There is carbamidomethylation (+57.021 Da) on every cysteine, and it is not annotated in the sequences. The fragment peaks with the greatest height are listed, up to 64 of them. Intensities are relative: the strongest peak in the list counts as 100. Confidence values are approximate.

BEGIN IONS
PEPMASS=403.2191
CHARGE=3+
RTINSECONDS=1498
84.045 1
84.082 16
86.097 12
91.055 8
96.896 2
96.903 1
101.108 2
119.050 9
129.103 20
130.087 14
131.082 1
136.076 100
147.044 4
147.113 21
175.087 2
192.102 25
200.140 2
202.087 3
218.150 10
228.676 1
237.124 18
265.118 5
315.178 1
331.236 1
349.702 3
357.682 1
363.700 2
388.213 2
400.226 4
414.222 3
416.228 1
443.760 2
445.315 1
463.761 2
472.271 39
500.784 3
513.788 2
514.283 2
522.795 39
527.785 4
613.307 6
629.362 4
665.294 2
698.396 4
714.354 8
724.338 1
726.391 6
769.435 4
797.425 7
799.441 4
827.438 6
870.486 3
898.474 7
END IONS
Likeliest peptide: YTGTRPSNLAK
Estimated confidence: 0.99
Competing matches: none found
Mods: none; Mass error: -0.2 ppm; Neutral mass: 1206.635 Da
Peak labels: imm K-17 84.082, imm L/I 86.097, imm K 101.108, y1-18 129.103, y1-17 130.087, imm Y 136.076, y1 147.113, y2-18 200.140, y2 218.150, a2 237.124, b2 265.118, GTR internal 315.178, y3 331.236, TGTR internal 416.228, y8^2+ 443.760, y9-17^2+ 463.761, y9^2+ 472.271, y10-18^2+ 513.788, y10-17^2+ 514.283, y10^2+ 522.795, y6 629.362

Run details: The sample material stems from Mus musculus. Recorded for this sample: material: primary hepatocytes; genotype: liver-specific Cluh knockout. Peptides were generated by digestion with trypsin. The instrument was Q Exactive, and the fragmentation method was HCD.